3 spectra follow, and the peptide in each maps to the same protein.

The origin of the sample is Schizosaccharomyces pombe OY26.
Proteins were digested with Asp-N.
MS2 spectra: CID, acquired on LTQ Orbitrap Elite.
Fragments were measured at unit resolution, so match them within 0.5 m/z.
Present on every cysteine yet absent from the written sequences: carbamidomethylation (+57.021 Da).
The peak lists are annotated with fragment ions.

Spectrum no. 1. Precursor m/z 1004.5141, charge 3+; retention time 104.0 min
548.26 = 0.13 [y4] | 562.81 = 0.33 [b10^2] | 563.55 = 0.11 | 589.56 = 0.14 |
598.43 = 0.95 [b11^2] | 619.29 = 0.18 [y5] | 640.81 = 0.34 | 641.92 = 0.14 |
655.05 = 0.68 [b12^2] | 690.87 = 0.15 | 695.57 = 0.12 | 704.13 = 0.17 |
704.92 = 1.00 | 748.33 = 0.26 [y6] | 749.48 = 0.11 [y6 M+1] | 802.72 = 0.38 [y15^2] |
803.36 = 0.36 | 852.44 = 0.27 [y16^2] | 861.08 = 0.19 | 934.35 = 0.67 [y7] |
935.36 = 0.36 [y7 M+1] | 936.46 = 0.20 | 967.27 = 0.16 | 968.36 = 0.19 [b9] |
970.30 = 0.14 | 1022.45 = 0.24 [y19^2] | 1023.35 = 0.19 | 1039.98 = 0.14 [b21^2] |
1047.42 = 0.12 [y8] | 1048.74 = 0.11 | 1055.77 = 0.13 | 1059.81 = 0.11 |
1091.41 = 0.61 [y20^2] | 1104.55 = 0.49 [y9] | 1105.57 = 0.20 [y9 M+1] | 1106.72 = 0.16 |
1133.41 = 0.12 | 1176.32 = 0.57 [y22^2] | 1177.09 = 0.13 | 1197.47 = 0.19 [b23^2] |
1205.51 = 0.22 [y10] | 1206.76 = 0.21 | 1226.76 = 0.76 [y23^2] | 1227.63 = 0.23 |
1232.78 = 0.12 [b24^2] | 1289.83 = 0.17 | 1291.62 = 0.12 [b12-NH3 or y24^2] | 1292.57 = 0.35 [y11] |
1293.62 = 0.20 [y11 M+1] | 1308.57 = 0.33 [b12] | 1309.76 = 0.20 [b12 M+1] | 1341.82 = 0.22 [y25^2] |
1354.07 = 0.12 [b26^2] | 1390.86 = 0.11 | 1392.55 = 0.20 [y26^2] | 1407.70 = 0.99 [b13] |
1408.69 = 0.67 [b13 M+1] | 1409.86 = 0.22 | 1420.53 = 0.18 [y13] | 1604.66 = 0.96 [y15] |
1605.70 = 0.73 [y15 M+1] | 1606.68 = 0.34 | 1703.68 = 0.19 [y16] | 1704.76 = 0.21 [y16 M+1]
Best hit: DLTTETGIHRAIVPSGASTGIWEALEMR (secure, 99%)

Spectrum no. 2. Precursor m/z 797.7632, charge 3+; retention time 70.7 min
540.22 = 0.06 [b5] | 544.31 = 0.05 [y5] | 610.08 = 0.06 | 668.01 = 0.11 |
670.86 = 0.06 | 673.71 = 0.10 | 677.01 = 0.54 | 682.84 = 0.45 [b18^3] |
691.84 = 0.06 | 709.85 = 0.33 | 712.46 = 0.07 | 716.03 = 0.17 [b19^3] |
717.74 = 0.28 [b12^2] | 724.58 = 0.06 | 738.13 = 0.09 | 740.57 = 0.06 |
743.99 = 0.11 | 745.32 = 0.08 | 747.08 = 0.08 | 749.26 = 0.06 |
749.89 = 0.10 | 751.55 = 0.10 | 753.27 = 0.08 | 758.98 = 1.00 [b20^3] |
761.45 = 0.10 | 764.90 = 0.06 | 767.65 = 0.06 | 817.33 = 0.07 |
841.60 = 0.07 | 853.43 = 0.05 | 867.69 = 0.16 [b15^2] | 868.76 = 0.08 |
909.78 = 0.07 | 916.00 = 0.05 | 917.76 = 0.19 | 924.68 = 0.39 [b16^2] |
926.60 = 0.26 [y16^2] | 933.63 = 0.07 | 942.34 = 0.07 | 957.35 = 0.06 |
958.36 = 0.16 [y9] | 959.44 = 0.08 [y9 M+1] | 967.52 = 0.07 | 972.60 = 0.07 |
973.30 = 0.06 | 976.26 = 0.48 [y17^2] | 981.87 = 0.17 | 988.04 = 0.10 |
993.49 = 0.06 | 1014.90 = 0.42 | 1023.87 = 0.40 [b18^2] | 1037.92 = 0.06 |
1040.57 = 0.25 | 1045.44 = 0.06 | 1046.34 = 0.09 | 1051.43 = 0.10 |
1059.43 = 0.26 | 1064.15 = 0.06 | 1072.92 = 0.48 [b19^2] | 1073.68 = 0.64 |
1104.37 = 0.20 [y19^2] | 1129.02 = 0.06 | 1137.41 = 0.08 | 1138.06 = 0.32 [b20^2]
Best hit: AIQKVFARQIYDSRGNPTVEV (secure, 99%)

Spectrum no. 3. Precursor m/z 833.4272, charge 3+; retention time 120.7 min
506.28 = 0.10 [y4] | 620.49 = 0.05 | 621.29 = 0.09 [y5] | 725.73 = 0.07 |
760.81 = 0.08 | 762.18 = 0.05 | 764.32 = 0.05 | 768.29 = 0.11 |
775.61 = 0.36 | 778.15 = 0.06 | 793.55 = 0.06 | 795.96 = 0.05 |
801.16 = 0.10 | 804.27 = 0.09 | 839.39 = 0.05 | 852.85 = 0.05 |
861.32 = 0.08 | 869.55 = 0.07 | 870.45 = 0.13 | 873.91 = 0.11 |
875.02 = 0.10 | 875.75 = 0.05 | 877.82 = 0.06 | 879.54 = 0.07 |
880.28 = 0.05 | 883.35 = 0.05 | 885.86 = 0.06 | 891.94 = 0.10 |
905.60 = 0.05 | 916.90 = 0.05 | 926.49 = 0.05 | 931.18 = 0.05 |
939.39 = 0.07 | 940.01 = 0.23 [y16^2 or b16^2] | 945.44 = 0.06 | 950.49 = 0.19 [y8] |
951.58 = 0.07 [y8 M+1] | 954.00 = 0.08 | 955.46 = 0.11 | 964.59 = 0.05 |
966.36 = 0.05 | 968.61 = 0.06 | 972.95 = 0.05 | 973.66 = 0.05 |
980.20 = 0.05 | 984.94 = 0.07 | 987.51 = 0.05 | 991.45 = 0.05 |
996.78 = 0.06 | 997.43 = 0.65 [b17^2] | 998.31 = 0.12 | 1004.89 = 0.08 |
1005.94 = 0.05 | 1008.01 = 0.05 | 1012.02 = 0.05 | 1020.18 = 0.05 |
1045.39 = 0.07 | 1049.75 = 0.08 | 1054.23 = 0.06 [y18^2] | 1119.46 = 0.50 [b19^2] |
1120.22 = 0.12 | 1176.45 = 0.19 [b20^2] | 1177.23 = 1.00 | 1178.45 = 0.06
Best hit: DLYVELSKKYPIVSIEDPFDQ (secure, 99%)

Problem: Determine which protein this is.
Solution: Enolase 1-1 (eno101, P40370).

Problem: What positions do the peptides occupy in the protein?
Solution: AIQKVFARQIYDSRGNPTVEV (2-22), DLTTETGIHRAIVPSGASTGIWEALEMR (23-50), DLYVELSKKYPIVSIEDPFDQ (280-300).

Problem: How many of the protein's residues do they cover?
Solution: Of the 439 residues in the protein, the peptides cover 70, or 16%.